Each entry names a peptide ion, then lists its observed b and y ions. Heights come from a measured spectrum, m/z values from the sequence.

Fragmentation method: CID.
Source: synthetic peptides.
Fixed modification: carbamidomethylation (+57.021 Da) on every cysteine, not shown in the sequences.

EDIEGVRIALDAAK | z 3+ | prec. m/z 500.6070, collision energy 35
507.309/100 y10²⁺
571.830/60 y11²⁺
429.264/57 y8²⁺
517.298/32 y5
588.335/16 y6
628.372/15 y12²⁺
478.798/13 y9²⁺
701.419/11 y7
404.214/8 y4
492.261/6 b9²⁺
685.886/6 y13²⁺
289.187/5 y3
294.671/5 y6²⁺
351.213/4 y7²⁺
643.293/4 b6
400.201/2 b7²⁺
487.203/2 b4
259.153/2 y5²⁺
245.077/2 b2
677.354/2 b13²⁺
358.161/1 b3
147.113/1 y1
799.394/1 b7
218.150/1 y2
548.803/1 b10²⁺
544.225/1 b5
202.611/1 y4²⁺
956.589/1 y9
912.479/1 b8
1013.610/1 y10
983.516/1 b9
1211.627/1 b11

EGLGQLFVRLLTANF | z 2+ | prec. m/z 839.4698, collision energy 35
756.930/100 b14²⁺
1226.726/42 b11
452.214/18 y4
1398.810/15 b13
557.324/15 b10²⁺
745.388/11 b7
699.909/10 b13²⁺
1327.773/9 b12
280.129/8 y2
1080.620/7 y9
351.166/5 y3
933.552/5 y8
598.320/5 b6
1113.641/5 b10
689.896/4 y12²⁺
678.382/4 y6
664.390/4 b12²⁺
661.385/4 y11²⁺
467.279/4 y8²⁺
1000.557/3 b9
1193.704/3 y10
834.483/3 y7
565.298/2 y5
844.456/1 b8
485.235/1 b5
1378.784/1 y12
300.155/1 b3
417.745/1 y7²⁺

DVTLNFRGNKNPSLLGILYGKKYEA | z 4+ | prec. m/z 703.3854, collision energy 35
866.146/100 y23³⁺
832.464/36 y22³⁺
776.443/30 y14²⁺
794.769/24 y21³⁺
833.464/21 y15²⁺
630.328/13 b11²⁺
858.436/12 y7
920.507/12 b17²⁺
756.755/12 y20³⁺
863.965/10 b16²⁺
695.372/7 y6
977.049/6 b18²⁺
684.400/5 y12²⁺
971.520/5 y8
486.263/4 y8²⁺
555.979/4 y15³⁺
627.858/3 y11²⁺
690.346/3 b6
727.916/3 y13²⁺
810.460/3 b22³⁺
517.964/3 y14³⁺
846.447/3 b7
571.316/3 y10²⁺
316.150/3 b3
215.103/3 b2
1141.625/3 y10
598.677/3 y16³⁺
429.234/3 b4
429.721/3 y7²⁺
636.691/2 y17³⁺
1145.606/2 b10
510.256/2 y4
1017.511/2 b9
835.455/2 b15²⁺
638.351/2 y5
907.829/2 b24³⁺
651.702/2 b18³⁺
897.512/2 y16²⁺
722.371/2 b13²⁺
778.913/2 b14²⁺
899.169/2 y24³⁺
573.307/2 b10²⁺
983.044/1 y18²⁺
767.762/1 b21³⁺
614.007/1 b17³⁺
543.277/1 b5
954.533/1 y17²⁺
678.855/1 b12²⁺
576.313/1 b16³⁺
655.698/1 y18³⁺
1259.649/1 b11
1084.604/1 y9
557.306/1 b15³⁺
1254.709/1 y11
456.603/1 y12³⁺
725.064/1 b20³⁺
382.161/1 y3
348.190/1 y6²⁺
452.238/1 b8²⁺
1058.581/1 b19²⁺
509.259/1 b9²⁺
485.613/1 y13³⁺
1298.716/1 y23²⁺
381.213/1 y10³⁺
707.732/1 y19³⁺
1061.094/1 y19²⁺
418.908/1 y11³⁺
362.206/1 y9³⁺
452.905/1 b12³⁺
319.679/1 y5²⁺
1367.793/1 y12
219.098/1 y2
1191.650/1 y21²⁺
1551.878/1 y14
1454.825/1 y13
1443.734/1 b13
1248.192/1 y22²⁺

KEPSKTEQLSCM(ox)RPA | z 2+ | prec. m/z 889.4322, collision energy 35
760.863/100 y13²⁺
825.385/71 y14²⁺
978.450/53 y8
796.382/49 b13²⁺
1208.540/44 y10
800.415/39 b7
712.337/22 y12²⁺
1107.492/19 y9
554.250/17 y9²⁺
490.244/14 y4
737.307/11 y6
1336.635/11 y11
442.230/9 b4
928.473/8 b8
671.372/5 b6

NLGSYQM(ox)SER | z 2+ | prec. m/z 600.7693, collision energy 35
973.404/100 y8
829.351/26 y6
543.748/22 y9²⁺
666.288/20 y5
228.134/20 b2
916.383/19 y7
487.206/13 y8²⁺
538.229/12 y4
391.194/8 y3
372.188/8 b4
285.156/6 b3
535.251/6 b5
810.345/3 b7
663.310/3 b6
304.162/3 y2
1026.420/3 b9
415.179/2 y6²⁺
175.119/2 y1
458.695/1 y7²⁺
897.377/1 b8
333.647/1 y5²⁺
1086.488/1 y9

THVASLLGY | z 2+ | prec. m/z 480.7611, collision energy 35
722.408/100 y7
722.420/100 b7
239.103/69 y2
239.114/69 b2
779.441/53 b8
182.081/31 y1
609.336/19 b6
352.187/17 y3
390.224/9 b8²⁺
465.271/4 y4
409.219/4 b4
496.251/4 b5
552.303/3 y5
361.713/2 b7²⁺
338.182/1 b3
623.340/1 y6
305.171/1 b6²⁺
430.237/1 y8²⁺
205.113/1 b4²⁺

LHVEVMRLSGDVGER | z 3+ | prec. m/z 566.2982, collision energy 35
723.872/100 y13²⁺
674.338/49 y12²⁺
251.150/25 b2
460.251/15 y4
609.817/10 y11²⁺
350.219/9 b3
619.322/9 b11²⁺
560.282/7 y10²⁺
533.297/4 b9²⁺
988.517/3 y9
792.402/2 y14²⁺
719.332/2 y7
632.300/2 y6
433.239/2 b7²⁺
479.261/2 b4
489.781/2 b8²⁺
494.762/2 y9²⁺
761.888/2 b14²⁺
832.416/2 y8
709.370/1 b6
175.119/1 y1
578.330/1 b5
668.856/1 b12²⁺
361.183/1 y3
697.366/1 b13²⁺
575.278/1 y5
304.162/1 y2
288.143/1 y5²⁺
416.712/1 y8²⁺
561.808/1 b10²⁺
865.471/1 b7
360.170/1 y7²⁺
240.134/1 b4²⁺
978.555/1 b8
181.095/1 y3²⁺
1065.587/1 b9
1237.636/1 b11

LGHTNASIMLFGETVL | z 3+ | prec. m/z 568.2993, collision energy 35
519.774/100 b10²⁺
786.398/63 b15²⁺
463.232/46 b9²⁺
593.308/43 b11²⁺
778.435/42 y7
397.711/33 b8²⁺
795.403/29 y15²⁺
594.299/22 b6
523.262/21 b5
665.350/19 y6
681.331/14 b7
925.456/10 b9
341.169/10 b7²⁺
461.261/6 y4
909.475/5 y8
332.218/4 y3
686.340/4 b13²⁺
621.819/4 b12²⁺
297.653/3 b6²⁺
1038.540/2 b10
409.219/2 b4
231.170/2 y2
308.172/1 b3
1022.559/1 y9
766.893/1 y14²⁺
262.135/1 b5²⁺
205.113/1 b4²⁺

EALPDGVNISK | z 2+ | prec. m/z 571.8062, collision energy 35
415.224/100 y8²⁺
829.441/87 y8
471.766/18 y9²⁺
461.272/16 y4
314.171/14 b3
201.087/8 b2
617.362/6 y6
234.145/5 y2
942.525/4 y9
732.389/4 y7
909.468/2 b9
560.340/1 y5
347.229/1 y3
682.341/1 b7
526.251/1 b5
996.500/1 b10
796.384/1 b8
507.285/1 y10²⁺
411.224/1 b4
1013.563/1 y10
583.272/1 b6

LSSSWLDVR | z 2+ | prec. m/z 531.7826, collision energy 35
862.442/100 y7
274.187/70 y2
502.298/67 y4
688.378/48 y5
389.214/39 y3
789.378/37 b7
775.410/28 y6
201.123/28 b2
949.474/19 y8
561.267/15 b5
431.725/13 y7²⁺
674.351/13 b6
175.119/7 y1
375.187/6 b4
888.446/6 b8
475.241/4 y8²⁺
344.692/4 y5²⁺
288.155/2 b3
388.208/1 y6²⁺

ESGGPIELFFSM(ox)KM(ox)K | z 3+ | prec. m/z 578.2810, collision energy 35
701.859/100 y11²⁺
596.791/96 y9²⁺
758.881/95 y13²⁺
532.269/23 y8²⁺
730.370/13 y12²⁺
653.333/12 y10²⁺
569.279/9 y4
285.143/9 y4²⁺
475.727/7 y7²⁺
402.193/3 y6²⁺
328.659/2 y5²⁺
802.397/2 y14²⁺
670.304/1 b7
793.865/1 b14²⁺
541.262/1 b6
930.457/1 b9
217.082/1 b2
783.388/1 b8
428.178/1 b5
294.148/1 y2
720.347/1 b13²⁺
422.243/1 y3
331.125/1 b4
656.311/1 y5
274.103/1 b3
950.447/1 y7
1192.574/1 y9

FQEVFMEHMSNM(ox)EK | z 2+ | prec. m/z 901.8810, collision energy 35
1299.517/100 y10
892.365/88 y7
1152.448/73 y9
755.306/73 y6
1021.408/57 y8
764.307/50 b12²⁺
764.317/50 y12²⁺
1179.496/44 b9
1048.456/39 b8
624.266/38 y5
1527.607/33 b12
1527.628/33 y12
1398.585/32 y11
405.177/27 b3
828.347/25 y13²⁺
828.828/25 b13²⁺
699.796/25 y11²⁺
1266.528/22 b10
504.245/20 b4
276.134/20 b2
276.155/20 y2
537.234/15 y4
650.262/11 y10²⁺
782.354/11 b6
1656.649/11 b13
1380.571/10 b11
423.191/9 y3
651.314/8 b5
576.728/5 y9²⁺
911.397/4 b7
690.789/4 b11²⁺
524.732/2 b8²⁺
590.252/2 b9²⁺
511.208/1 y8²⁺

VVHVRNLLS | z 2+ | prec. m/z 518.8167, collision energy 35
466.295/100 b8²⁺
419.748/73 y7²⁺
409.753/48 b7²⁺
701.430/10 y6
818.500/9 b7
838.489/8 y7
602.362/7 y5
336.203/7 b3
469.283/6 y8²⁺
353.211/4 b6²⁺
435.271/3 b4
219.134/2 y2
199.144/2 b2
591.373/2 b5
931.584/1 b8
705.415/1 b6
446.261/1 y4
332.218/1 y3
937.558/1 y8
351.219/1 y6²⁺

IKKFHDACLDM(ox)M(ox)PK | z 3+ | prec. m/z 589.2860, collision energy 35
762.836/100 y12²⁺
500.755/22 b8²⁺
653.263/20 y5
766.347/18 y6
826.883/18 y13²⁺
557.297/17 b9²⁺
698.788/17 y11²⁺
538.236/17 y4
420.740/16 b7²⁺
385.221/13 b6²⁺
614.811/13 b10²⁺
926.378/11 y7
654.409/11 b5
997.415/10 y8
769.436/9 b6
499.211/9 y8²⁺
625.254/8 y10²⁺
463.693/7 y7²⁺
761.846/7 b12²⁺
242.186/6 b2
1112.442/3 y9
244.166/2 y2
517.350/2 b4
840.473/2 b7
327.708/2 b5²⁺
383.677/2 y6²⁺
1000.503/1 b8
391.201/1 y3
370.281/1 b3
1113.587/1 b9
810.373/1 b13²⁺
1249.501/1 y10
1228.614/1 b10